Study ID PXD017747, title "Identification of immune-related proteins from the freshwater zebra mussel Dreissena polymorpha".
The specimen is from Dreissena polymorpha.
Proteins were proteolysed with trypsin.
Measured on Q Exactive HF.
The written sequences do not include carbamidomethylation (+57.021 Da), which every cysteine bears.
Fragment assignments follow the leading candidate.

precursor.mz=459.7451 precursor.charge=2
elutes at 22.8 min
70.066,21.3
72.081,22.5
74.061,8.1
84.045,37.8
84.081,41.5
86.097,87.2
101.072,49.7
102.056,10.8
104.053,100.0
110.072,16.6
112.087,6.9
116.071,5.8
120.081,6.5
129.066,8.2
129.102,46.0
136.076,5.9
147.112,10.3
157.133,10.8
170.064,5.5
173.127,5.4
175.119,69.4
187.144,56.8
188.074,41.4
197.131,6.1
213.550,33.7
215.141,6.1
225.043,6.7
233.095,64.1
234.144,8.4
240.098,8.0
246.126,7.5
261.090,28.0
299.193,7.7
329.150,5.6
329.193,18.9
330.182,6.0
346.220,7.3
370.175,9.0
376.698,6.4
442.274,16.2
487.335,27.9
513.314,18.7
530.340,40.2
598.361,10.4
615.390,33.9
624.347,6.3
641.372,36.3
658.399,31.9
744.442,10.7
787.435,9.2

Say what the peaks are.
175.119 is y1; 346.220 is y2; 530.340 is y4; 658.399 is y5; 787.435 is y6; 261.090 is b2; 329.193 is y2-NH3; 442.274 is y3-NH3; 513.314 is y4-NH3; 641.372 is y5-NH3; 233.095 is a2; 84.045 is imm. E-H2O; 86.097 is imm. L/I; 101.072 is imm. Q; 102.056 is imm. E; 104.053 is imm. M; 112.087 is imm. R-NH3

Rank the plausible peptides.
{"MEQALK(carb)R": 0.90}